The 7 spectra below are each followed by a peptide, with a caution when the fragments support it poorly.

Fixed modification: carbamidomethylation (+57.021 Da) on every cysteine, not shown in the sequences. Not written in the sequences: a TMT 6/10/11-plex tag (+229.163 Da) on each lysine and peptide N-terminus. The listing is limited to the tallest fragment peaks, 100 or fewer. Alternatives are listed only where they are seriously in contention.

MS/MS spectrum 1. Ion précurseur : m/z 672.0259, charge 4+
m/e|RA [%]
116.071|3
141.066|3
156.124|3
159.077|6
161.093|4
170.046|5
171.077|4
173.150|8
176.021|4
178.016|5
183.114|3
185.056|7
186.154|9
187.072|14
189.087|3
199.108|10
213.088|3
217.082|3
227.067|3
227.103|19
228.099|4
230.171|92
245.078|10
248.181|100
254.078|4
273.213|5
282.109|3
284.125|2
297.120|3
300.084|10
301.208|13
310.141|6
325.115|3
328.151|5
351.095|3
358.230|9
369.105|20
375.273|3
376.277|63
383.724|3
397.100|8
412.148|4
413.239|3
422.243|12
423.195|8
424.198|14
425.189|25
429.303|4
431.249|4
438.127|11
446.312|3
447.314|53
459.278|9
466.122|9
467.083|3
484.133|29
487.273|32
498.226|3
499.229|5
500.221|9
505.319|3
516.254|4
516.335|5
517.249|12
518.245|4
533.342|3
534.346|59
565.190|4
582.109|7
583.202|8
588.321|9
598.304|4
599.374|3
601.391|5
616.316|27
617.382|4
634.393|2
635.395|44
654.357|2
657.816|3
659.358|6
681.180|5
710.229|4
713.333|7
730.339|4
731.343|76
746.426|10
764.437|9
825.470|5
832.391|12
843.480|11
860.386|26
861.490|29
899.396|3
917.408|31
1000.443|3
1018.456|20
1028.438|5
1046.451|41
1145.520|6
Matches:
- AGEEDEGEVDS[Phospho]DS[Phospho]DPETSAK | confident, 99%
Peaks accounted for: 230.171 -> whole tag, 731.343 -> b5+, 376.277 -> y1+, 534.346 -> y3+, 447.314 -> y2+, 635.395 -> y4+, 1046.451 -> b8+, 487.273 -> b3+, 917.408 -> b7+, 861.490 -> y6+, 616.316 -> b4+, 860.386 -> b6+, 1018.456 -> a8+, 227.103 -> int PE, 187.072 -> int GE, 301.208 -> b1+, 422.243 -> y6-H2O++, 832.391 -> a6+, 843.480 -> y6-H2O+, 199.108 -> int PE-CO, 746.426 -> y5-H2O+, 245.078 -> int ED, 764.437 -> y5+, 358.230 -> b2+, 588.321 -> a4+, 459.278 -> a3+, 713.333 -> b5-H2O+, 310.141 -> int PET-H2O, 1145.520 -> b9+, 159.077 -> int SA, 328.151 -> int PET, 1028.438 -> b8-H2O+, 516.335 -> y3-H2O+, 273.213 -> a1+, 617.382 -> y4-H2O+, 431.249 -> y6++, 161.093 -> int TS-CO, 171.077 -> int TS-H2O, 429.303 -> y2-H2O+, 598.304 -> b4-H2O+, 189.087 -> int TS, 899.396 -> b7-H2O+, 217.082 -> int ED-CO, 227.067 -> int ED-H2O, 213.088 -> int DP, 141.066 -> int SA-H2O

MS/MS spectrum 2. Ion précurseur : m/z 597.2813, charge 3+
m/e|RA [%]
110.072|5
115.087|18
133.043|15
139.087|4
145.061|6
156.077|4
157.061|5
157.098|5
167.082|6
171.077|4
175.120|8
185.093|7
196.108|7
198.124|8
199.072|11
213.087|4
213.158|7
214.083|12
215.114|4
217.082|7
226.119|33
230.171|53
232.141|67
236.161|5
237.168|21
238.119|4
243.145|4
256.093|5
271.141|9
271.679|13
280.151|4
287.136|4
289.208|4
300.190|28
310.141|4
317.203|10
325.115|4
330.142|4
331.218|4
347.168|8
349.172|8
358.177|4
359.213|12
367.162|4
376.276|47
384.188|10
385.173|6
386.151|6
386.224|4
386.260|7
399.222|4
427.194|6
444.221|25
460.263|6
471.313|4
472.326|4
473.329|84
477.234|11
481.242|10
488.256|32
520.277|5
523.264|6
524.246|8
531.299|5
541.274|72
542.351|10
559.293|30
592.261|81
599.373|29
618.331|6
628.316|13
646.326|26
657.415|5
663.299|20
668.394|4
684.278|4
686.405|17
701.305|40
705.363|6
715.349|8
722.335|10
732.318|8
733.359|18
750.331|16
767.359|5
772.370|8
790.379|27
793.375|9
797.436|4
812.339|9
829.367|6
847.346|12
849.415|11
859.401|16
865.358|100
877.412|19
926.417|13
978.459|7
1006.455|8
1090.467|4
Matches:
- EEASSGSESGS[Phospho]PK | confident, 99%
Peaks accounted for: 473.329 -> y2+, 230.171 -> whole tag, 376.276 -> y1+, 488.256 -> b2+, 559.293 -> b3+, 599.373 -> y4-H3PO4+, 300.190 -> y4-H3PO4++, 790.379 -> b6+, 646.326 -> b4+, 237.168 -> y2++, 877.412 -> b7+, 733.359 -> b5+, 686.405 -> y5-H3PO4+, 859.401 -> b7-H2O+, 628.316 -> b4-H2O+, 271.679 -> y3-H3PO4++, 359.213 -> b1+, 199.072 -> int SE-H2O, 849.415 -> a7+, 542.351 -> y3-H3PO4+, 715.349 -> b5-H2O+, 772.370 -> b6-H2O+, 1006.455 -> b8+, 217.082 -> int SE, 978.459 -> a8+, 460.263 -> a2+, 705.363 -> a5+, 618.331 -> a4+, 145.061 -> int SG, 531.299 -> a3+, 767.359 -> y5-NH3+, 331.218 -> a1+

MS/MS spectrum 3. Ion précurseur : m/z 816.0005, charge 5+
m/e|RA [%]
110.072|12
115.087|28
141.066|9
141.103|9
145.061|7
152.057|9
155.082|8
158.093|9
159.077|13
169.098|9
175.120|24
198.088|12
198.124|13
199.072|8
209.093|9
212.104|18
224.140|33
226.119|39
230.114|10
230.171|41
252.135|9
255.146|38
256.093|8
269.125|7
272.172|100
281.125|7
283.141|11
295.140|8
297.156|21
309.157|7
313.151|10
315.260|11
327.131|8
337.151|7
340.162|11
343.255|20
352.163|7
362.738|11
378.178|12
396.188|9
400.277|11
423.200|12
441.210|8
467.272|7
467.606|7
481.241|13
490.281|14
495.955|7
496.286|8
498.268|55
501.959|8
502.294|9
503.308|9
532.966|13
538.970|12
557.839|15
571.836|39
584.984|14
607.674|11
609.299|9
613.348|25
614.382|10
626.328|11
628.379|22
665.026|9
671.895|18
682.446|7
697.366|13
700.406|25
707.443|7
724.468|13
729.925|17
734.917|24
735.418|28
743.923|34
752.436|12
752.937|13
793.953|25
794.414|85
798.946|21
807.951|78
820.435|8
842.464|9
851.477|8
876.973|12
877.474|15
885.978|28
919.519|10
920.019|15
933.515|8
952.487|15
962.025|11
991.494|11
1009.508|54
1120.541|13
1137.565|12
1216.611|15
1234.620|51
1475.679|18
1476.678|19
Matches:
- LGPARPPSHLSGSQS[Phospho]SLGSEAGTGATEPQGGTPAQPEPR | doubtful, 30%
- LGPARPPSHLSGSQSS[Phospho]LGSEAGTGATEPQGGTPAQPEPR | doubtful, 25%
- LGPARPPSHLSGS[Phospho]QSSLGSEAGTGATEPQGGTPAQPEPR | doubtful, 25%
- LGPARPPSHLSGSQSSLGS[Phospho]EAGTGATEPQGGTPAQPEPR | doubtful, 10%
The doubt is over which residue is modified.
Peaks accounted for, assuming the first: 272.172 -> y2+, 794.414 -> y7+, 807.951 -> b14++, 498.268 -> y4+, 1009.508 -> y10+, 1234.620 -> y12+, 230.171 -> whole tag, 226.119 -> int PQ, 571.836 -> b9++, 255.146 -> y2-NH3+, 743.923 -> b13++, 885.978 -> b16-H3PO4++, 735.418 -> b13-H2O++ isotope, 700.406 -> b12++, 175.120 -> y1+, 734.917 -> b13-H2O++, 628.379 -> b10++, 297.156 -> int PAQ, 798.946 -> b14-H2O++, 343.255 -> b1+, 671.895 -> b11++, 212.104 -> int AGT-H2O, 952.487 -> y9+, 1216.611 -> y12-H2O+, 198.124 -> int PQ-CO, 159.077 -> int GT, 697.366 -> y6+, 724.468 -> b5+, 481.241 -> y4-NH3+, 1120.541 -> y11-NH3+, 1137.565 -> y11+, 538.970 -> b14+++, 110.072 -> H immonium, 283.141 -> int PQG, 340.162 -> int PQGG, 400.277 -> b2+, 362.738 -> b5++, 315.260 -> a1+, 626.328 -> y5+, 230.114 -> int AGT, 313.151 -> int GGTP, 503.308 -> b8++, 609.299 -> y5-NH3+, 169.098 -> int PA, 141.066 -> int GT-H2O, 158.093 -> y1-NH3+, 141.103 -> int PA-CO, 842.464 -> b15-H3PO4++, 496.286 -> b13+++, 155.082 -> int GP, 441.210 -> int PQGGT, 467.606 -> b12+++ isotope, 707.443 -> b5-NH3+, 467.272 -> b12+++, 145.061 -> int SG

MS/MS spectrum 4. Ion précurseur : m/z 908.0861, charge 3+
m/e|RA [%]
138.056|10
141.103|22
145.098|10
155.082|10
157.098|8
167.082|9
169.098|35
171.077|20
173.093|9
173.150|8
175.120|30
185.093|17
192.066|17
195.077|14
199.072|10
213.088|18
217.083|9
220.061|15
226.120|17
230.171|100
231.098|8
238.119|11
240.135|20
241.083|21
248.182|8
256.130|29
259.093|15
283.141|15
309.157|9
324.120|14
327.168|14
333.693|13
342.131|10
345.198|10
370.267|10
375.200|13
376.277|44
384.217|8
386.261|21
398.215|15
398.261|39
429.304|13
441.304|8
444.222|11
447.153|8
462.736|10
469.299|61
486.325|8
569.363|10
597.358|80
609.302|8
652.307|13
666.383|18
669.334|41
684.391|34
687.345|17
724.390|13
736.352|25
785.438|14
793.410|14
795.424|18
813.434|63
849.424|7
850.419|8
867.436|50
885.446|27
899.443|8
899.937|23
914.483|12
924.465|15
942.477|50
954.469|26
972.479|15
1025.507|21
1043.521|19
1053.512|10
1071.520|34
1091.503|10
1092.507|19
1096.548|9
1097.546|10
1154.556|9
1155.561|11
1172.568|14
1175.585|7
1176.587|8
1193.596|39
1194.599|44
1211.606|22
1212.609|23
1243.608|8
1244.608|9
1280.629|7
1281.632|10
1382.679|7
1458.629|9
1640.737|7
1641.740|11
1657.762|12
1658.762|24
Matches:
- PAAQSEEETATS[Phospho]PAASPTPQSAER | leaning, 75%
- PAAQSEEETATSPAASPTPQS[Phospho]AER | doubtful, 10%
- PAAQSEEETAT[Phospho]SPAASPTPQSAER | doubtful, 5%
- PAAQSEEETATSPAAS[Phospho]PTPQSAER | doubtful, 5%
The doubt is over which residue is modified.
Peaks accounted for, assuming the first: 230.171 -> whole tag, 597.358 -> b4+, 813.434 -> b6+, 469.299 -> b3+, 867.436 -> y8-H2O+, 942.477 -> b7+, 1194.599 -> y12-H2O+ isotope, 669.334 -> y6-H2O+, 1193.596 -> y12-H2O+, 398.261 -> b2+, 169.098 -> int PA, 1071.520 -> b8+, 684.391 -> b5+, 175.120 -> y1+, 256.130 -> int ASP, 885.446 -> y8+, 954.469 -> y9-H2O+, 1212.609 -> y12+ isotope, 141.103 -> int PA-CO, 1211.606 -> y12+, 241.083 -> int EE-H2O, 1025.507 -> y10-H2O+, 240.135 -> int PAA, 1043.521 -> y10+, 795.424 -> b6-H2O+, 666.383 -> b5-H2O+, 213.088 -> int ET-H2O, 226.120 -> int PQ, 185.093 -> int SP, 687.345 -> y6+, 972.479 -> y9+, 924.465 -> b7-H2O+, 259.093 -> int EE, 1172.568 -> b9+, 785.438 -> a6+, 327.168 -> int TPQ, 375.200 -> y3+, 914.483 -> a7+, 238.119 -> int ASP-H2O, 1155.561 -> b9-H2O+ isotope, 444.222 -> y4-H2O+, 1097.546 -> y11-H2O+ isotope, 370.267 -> a2+, 569.363 -> a4+, 199.072 -> int SE-H2O, 1053.512 -> b8-H2O+, 155.082 -> int TA-H2O, 1281.632 -> y13-H3PO4+ isotope, 145.098 -> int TA-CO, 309.157 -> int TPQ-H2O, 217.083 -> int SE, 1096.548 -> y11-H2O+, 167.082 -> int SP-H2O, 1244.608 -> b10+ isotope, 1154.556 -> b9-H2O+, 173.093 -> int TA, 157.098 -> int SP-CO, 231.098 -> int ET, 441.304 -> a3+, 1243.608 -> b10+, 1280.629 -> y13-H3PO4+

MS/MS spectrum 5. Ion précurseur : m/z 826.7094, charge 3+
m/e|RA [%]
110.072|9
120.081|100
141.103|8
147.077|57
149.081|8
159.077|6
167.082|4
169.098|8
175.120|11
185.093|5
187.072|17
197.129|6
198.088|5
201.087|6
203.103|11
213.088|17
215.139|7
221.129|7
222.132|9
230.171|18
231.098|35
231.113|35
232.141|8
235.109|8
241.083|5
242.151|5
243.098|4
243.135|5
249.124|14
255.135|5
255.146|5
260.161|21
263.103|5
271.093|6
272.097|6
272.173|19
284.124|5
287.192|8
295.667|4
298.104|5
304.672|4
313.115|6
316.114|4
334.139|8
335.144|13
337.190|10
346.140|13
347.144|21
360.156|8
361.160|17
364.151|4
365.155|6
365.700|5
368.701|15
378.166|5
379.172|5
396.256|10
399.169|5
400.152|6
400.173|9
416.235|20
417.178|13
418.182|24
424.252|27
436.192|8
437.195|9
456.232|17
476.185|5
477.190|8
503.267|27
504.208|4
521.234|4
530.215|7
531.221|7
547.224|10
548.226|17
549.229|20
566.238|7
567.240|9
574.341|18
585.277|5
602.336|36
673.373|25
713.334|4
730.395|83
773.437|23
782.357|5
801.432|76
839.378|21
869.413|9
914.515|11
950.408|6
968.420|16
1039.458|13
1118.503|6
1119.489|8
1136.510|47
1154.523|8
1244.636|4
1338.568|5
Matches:
- ADSVAGAIQSDPAEGS[Phospho]QESHGR | confident, 99%
Peaks accounted for: 730.395 -> b6+, 801.432 -> b7+, 1136.510 -> y11-H3PO4+, 602.336 -> b4+, 503.267 -> b3+, 673.373 -> b5+, 773.437 -> a7+, 416.235 -> b2+, 230.171 -> whole tag, 574.341 -> a4+, 456.232 -> y4+, 968.420 -> y9-H3PO4+, 1039.458 -> y10-H3PO4+, 914.515 -> b8+, 175.120 -> y1+, 110.072 -> H immonium, 232.141 -> y2+, 585.277 -> y5+, 1338.568 -> y13-H3PO4+, 284.124 -> int DPA, 782.357 -> y7-H3PO4+, 242.151 -> int GAI, 713.334 -> y6+, 1244.636 -> b11+

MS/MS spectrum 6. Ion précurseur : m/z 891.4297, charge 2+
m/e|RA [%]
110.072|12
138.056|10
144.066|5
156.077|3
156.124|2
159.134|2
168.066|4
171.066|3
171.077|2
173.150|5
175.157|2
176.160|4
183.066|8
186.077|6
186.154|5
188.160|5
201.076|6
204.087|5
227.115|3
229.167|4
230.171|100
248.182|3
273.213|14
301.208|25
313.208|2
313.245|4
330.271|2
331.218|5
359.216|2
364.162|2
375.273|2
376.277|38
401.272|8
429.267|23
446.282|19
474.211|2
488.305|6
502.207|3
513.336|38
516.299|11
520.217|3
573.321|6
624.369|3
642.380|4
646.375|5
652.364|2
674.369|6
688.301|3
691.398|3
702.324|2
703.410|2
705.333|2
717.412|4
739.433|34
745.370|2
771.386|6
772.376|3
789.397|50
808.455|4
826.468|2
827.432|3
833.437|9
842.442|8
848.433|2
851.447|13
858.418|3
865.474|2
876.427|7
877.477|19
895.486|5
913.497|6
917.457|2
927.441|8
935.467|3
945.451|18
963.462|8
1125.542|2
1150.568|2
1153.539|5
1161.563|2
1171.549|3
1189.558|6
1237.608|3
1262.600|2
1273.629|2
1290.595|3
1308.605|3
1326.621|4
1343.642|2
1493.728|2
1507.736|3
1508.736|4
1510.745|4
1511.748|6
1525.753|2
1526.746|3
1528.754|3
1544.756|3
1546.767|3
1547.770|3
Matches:
- AQSGTDSS[Phospho]PEHK | fairly confident, 85%
- AQSGTDS[Phospho]SPEHK | doubtful, 10%
The doubt is over which residue is modified.
Peaks accounted for, assuming the first: 230.171 -> whole tag, 789.397 -> b6+, 376.277 -> y1+, 513.336 -> y2+, 739.433 -> y4+, 301.208 -> b1+, 429.267 -> b2+, 945.451 -> b8-H3PO4+, 273.213 -> a1+, 110.072 -> H immonium, 516.299 -> b3+, 401.272 -> a2+, 842.442 -> precursor-H3PO4++, 876.427 -> b7+, 488.305 -> a3+, 674.369 -> b5+, 771.386 -> b6-H2O+, 573.321 -> b4+, 895.486 -> y6-H3PO4+, 646.375 -> a5+, 808.455 -> y5-H3PO4+, 642.380 -> y3+, 1171.549 -> b10-H3PO4+, 858.418 -> b7-H2O+, 624.369 -> y3-H2O+, 1308.605 -> b11-H3PO4+, 772.376 -> b6-NH3+, 364.162 -> int PEH, 848.433 -> a7+

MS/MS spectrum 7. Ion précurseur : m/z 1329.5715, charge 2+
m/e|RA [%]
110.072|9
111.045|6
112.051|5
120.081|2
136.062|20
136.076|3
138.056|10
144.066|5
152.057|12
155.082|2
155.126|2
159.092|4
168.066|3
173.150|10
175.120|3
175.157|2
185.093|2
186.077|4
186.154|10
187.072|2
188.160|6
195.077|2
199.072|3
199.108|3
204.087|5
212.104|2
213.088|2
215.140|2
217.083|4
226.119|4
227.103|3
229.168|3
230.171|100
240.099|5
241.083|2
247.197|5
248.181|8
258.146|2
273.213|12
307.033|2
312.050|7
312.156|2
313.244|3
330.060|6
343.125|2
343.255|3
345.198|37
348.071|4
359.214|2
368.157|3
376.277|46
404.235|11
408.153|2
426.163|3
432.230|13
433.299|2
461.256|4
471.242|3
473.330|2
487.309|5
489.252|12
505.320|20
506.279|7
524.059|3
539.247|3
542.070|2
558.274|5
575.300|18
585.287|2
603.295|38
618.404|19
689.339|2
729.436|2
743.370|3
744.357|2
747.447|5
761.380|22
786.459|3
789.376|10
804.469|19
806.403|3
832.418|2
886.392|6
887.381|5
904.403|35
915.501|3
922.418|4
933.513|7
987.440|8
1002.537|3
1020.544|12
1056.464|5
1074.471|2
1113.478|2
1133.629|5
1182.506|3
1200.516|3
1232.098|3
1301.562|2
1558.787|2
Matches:
- DSGNWDT[Phospho]SGS[Phospho]ELSEGELEK | tentative, 60%
- DSGNWDTS[Phospho]GS[Phospho]ELSEGELEK | doubtful, 25%
- DSGNWDT[Phospho]S[Phospho]GSELSEGELEK | doubtful, 10%
The doubt is over which residue is modified.
Peaks accounted for, assuming the first: 230.171 -> whole tag, 376.277 -> y1+, 603.295 -> b4+, 345.198 -> b1+, 904.403 -> b6+, 761.380 -> a5+, 505.320 -> y2+, 804.469 -> y5+, 618.404 -> y3+, 575.300 -> a4+, 432.230 -> b2+, 1020.544 -> y7+, 489.252 -> b3+, 404.235 -> a2+, 789.376 -> b5+, 987.440 -> b7-H3PO4+, 933.513 -> y6+, 886.392 -> b6-H2O+, 747.447 -> y4+, 1133.629 -> y8+, 887.381 -> b6-NH3+, 487.309 -> y2-H2O+, 461.256 -> a3+, 159.092 -> W immonium, 217.083 -> int SE, 786.459 -> y5-H2O+, 1002.537 -> y7-H2O+, 915.501 -> y6-H2O+, 471.242 -> b3-H2O+, 199.072 -> int SE-H2O, 187.072 -> int EG, 1074.471 -> b8-H3PO4+, 585.287 -> b4-H2O+, 729.436 -> y4-H2O+

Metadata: Sample origin: Mus musculus.